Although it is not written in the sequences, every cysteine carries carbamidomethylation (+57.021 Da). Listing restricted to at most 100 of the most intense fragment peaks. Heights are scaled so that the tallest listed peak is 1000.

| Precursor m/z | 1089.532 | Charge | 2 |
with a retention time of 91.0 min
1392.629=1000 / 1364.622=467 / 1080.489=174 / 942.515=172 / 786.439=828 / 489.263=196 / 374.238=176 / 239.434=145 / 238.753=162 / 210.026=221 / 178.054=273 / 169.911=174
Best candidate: SRWGNGTEGYGAGVPLSDQVK (low)
Neutral mass: 2177.049 Da
Fragment matches: 374.238 y3; 489.263 y4; 786.439 y7; 942.515 y9; 1364.622 a14; 1392.629 b14

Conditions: The study covers Leishmania tarentolae and Trypanosoma cruzi cruzi. Enzyme used for proteolysis: trypsin. The experiment used Q Exactive as its mass spectrometer.